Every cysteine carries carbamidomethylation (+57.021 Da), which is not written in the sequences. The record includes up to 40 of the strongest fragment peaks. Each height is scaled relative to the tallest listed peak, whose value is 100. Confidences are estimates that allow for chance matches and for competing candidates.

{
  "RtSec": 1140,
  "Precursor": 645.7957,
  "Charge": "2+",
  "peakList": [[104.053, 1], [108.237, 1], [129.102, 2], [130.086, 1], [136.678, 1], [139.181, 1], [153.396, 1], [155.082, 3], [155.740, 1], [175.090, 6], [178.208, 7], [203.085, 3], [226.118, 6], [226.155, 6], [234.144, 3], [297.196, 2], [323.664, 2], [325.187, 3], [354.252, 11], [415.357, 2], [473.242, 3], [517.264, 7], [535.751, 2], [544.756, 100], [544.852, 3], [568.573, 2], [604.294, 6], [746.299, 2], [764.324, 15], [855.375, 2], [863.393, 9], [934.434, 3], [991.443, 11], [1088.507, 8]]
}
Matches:
1. MAPGAVCSPGESK | high, 99%
Modified residues: only the fixed ones; Formula: C52H87N15O19S2; Bond coverage: 8 of 12; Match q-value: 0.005; Observed mass: 1289.577 Da; Order taken from the database: M1-A2, P9-E11, S12-K13
Ions assigned: imm(M) at 104.053, y1-H2O at 129.102, y1-NH3 at 130.086, internal PG at 155.082, a2 at 175.090, b2 at 203.085, internal APG at 226.118, y2 at 234.144, internal PGAV at 325.187, y5 at 517.264, y11-H2O++ at 535.751, y11++ at 544.756, y6 at 604.294, y7 at 764.324, y8 at 863.393, y9 at 934.434, y10 at 991.443, y11 at 1088.507

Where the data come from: Sample details: run type: standard; material: synthetic tryptic peptide pool. MS/MS on Orbitrap Fusion ETD, fragmentation by HCD. The sample consists of synthetic peptides.